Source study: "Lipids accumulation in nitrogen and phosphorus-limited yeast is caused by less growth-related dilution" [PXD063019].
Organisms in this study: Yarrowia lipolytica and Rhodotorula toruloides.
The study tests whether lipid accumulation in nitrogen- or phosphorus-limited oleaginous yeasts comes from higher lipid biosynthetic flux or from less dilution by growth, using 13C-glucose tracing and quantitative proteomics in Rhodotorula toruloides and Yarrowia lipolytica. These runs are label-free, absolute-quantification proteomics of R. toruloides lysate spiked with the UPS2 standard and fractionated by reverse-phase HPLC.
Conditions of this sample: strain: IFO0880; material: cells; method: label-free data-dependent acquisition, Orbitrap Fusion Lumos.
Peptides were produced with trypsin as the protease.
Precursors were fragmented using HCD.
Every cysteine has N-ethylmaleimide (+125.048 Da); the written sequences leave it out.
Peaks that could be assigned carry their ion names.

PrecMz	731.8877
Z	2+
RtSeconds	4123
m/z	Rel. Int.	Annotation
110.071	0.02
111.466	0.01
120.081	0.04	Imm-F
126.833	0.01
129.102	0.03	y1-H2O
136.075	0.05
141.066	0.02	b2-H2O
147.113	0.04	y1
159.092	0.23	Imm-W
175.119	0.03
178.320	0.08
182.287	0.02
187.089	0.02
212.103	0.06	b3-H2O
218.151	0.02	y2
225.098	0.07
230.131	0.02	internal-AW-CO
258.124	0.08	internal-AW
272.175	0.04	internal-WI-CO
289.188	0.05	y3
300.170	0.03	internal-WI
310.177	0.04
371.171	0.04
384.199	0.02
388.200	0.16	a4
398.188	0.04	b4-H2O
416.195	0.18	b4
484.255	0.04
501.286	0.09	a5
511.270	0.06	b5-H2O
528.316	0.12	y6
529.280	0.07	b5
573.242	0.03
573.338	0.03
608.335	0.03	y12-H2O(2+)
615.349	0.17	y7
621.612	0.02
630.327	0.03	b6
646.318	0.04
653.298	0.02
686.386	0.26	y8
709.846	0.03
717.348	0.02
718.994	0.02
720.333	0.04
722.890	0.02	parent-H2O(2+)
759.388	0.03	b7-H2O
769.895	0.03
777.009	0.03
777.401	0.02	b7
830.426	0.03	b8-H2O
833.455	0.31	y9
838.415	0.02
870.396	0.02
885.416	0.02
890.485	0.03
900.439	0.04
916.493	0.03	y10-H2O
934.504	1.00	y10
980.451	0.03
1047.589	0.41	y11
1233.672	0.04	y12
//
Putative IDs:
  GTAWITFASPAAAAK (0.99)
Modifications: none; Molecular formula: C68H103N17O19; Share of listed intensity explained: 80%; Bonds covered: 10 of 14; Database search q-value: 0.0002; Precursor neutral mass: 1461.761 Da